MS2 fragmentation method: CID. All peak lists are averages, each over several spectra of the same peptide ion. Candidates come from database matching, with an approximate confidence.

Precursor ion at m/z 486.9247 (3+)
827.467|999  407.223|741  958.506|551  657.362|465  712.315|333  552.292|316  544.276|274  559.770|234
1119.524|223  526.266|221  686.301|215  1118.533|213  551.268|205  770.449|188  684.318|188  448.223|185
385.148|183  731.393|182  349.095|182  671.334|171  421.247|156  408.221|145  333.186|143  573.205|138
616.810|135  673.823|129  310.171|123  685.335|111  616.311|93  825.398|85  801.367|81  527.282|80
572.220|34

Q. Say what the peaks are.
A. 310.171 is y2 +YK | 407.223 is y3 +P | 544.276 is y4 +H | 657.362 is y5 +L | 770.449 is y6 +L | 827.467 is y7 +G | 958.506 is y8 +M | 1118.533 is y9 +C[Carbamidomethyl] | 559.770 is y9 2+ | 616.311 is y10 2+ +I | 526.266 is y4-H2O | 349.095 is int(C[Carbamidomethyl]MG) | 421.247 is int(GLLH) | 408.221 is y3 iso1 | 616.810 is y10 2+ iso1 | 1119.524 is y9 iso1

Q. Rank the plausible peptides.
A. VQIC[Carbamidomethyl]MGLLHPYK
Confidence: 99%

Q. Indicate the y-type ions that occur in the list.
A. y2, y3, y4, y5, y6, y7, y8, y9 and y10.

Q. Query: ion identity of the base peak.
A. The ion y7 accounts for m/z 827.467: the last 7 residues (GLLHPYK), charge 1+.

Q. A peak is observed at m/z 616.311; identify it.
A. Peak m/z 616.311 -> y10 2+: the last 10 residues (ICMGLLHPYK), charge 2+.